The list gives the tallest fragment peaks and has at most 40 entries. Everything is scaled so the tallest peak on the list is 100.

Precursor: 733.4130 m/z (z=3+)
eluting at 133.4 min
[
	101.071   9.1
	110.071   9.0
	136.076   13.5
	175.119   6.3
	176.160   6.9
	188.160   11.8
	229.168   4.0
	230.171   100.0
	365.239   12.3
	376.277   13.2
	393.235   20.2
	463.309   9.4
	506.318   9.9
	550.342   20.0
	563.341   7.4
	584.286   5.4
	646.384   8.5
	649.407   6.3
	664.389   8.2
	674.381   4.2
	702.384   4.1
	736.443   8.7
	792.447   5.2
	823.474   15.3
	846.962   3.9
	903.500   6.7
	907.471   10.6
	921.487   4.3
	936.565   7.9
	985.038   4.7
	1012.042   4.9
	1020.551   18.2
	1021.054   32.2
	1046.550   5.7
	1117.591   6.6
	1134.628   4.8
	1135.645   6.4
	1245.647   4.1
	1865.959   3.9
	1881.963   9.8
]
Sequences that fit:
  (tmt)-YLGTQDRAQLSSVSSK(tmt) - 0.99
Molecular formula: C89[13C]8H162N24[15N]2O31
Monoisotopic mass: 2197.2108 Da
Precursor mass error: +2.9 ppm
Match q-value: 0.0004
Protein match: Zinc finger CCCH-type antiviral protein 1 (Zc3hav1, Q3UPF5)
Taxon: Mus musculus
Neutral mass: 2197.217 Da
Ion assignments:
376.277 y1
463.309 y2
550.342 y3
649.407 y4
736.443 y5
823.474 y6
936.565 y7
1135.645 y9
646.384 y10^2+
846.962 y14^2+
903.500 y15^2+
393.235 b1
506.318 b2
563.341 b3
664.389 b4
792.447 b5
907.471 b6
1046.550 b7-NH3
1117.591 b8-NH3
1245.647 b9-NH3
365.239 a1
101.071 immonium Q
136.076 immonium Y
230.171 tag ion

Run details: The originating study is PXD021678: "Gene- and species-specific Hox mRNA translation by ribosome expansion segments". The analysed material came from Mus musculus. enzyme=trypsin. MS instrument: LTQ Orbitrap Elite | fragmentation: HCD.